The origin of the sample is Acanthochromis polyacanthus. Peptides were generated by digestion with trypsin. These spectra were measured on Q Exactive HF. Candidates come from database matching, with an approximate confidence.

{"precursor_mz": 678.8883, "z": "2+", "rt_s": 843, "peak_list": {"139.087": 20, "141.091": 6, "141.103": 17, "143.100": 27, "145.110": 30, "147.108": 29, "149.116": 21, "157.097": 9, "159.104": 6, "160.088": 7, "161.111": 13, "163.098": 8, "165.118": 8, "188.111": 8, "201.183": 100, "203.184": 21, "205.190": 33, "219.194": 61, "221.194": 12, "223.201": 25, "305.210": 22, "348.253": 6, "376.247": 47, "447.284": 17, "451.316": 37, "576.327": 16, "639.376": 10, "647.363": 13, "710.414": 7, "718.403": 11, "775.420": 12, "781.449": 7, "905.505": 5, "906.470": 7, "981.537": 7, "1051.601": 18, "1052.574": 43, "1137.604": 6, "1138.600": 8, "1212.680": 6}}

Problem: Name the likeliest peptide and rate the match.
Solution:
- (itraq8)-AAEAAGMK(itraq8), 99%

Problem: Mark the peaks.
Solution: b1 = 376.247; y1 = 451.316; intact tag = 305.210; b2 = 447.284; b3 = 576.327; b4 = 647.363; b6 = 775.420; b5 = 718.403; y3 = 639.376; y7 = 981.537; y4 = 710.414; y5 = 781.449; a1 = 348.253